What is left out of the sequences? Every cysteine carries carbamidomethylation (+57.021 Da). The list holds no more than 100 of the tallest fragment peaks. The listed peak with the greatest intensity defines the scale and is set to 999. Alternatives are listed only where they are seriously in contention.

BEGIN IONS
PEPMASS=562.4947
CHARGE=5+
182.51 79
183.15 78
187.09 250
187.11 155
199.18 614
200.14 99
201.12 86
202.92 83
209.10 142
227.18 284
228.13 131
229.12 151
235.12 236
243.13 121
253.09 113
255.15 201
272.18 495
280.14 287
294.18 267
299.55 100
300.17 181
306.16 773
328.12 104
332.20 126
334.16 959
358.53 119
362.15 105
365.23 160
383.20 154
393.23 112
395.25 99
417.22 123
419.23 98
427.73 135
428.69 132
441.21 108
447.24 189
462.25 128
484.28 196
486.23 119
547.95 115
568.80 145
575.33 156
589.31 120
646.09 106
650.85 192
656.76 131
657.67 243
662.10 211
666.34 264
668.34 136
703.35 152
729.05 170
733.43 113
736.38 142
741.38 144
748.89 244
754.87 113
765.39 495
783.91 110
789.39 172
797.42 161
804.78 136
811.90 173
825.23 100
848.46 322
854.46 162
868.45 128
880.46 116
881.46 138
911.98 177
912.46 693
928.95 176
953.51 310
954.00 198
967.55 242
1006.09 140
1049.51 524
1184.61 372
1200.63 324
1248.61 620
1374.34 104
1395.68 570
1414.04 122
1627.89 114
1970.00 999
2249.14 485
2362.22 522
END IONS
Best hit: FWLIAAHPHINLFGAAHDSGIM[+15.9949]VFK [very strong, 99%]
Modified residues: oxidation on M22
Monoisotopic mass: 2807.4370 Da
Precursor mass error: +0.0 ppm
Matched intensity: 45%
Species: Saccharomyces cerevisiae
Fragment assignments:
ion	m/z
int AAH	280.14
y2	294.18
a2	306.16
b2	334.16
b9^3	358.53
int IAAH	393.23
int GIM[+15.9949]V	417.22
b3	447.24
int PHIN	462.25
int PHINL	575.33
b11^2	650.85
y7-CH4SO	733.43
y7	797.42
y15^2	811.90
y8-CH4SO	848.46
y16^2	868.45
y8	912.46
y9	1049.51
y12-CH4SO	1184.61
y12	1248.61
y13	1395.68
y18	1970.00
y21	2249.14
y22	2362.22

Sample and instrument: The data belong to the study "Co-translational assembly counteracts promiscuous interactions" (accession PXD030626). The biological material was derived from Saccharomyces cerevisiae. The sample: material: affinity pull-down eluate. The enzyme used for digestion was trypsin. Instrument: Orbitrap Fusion Lumos. Charge deconvolution was applied to those fragments whose charge was readable.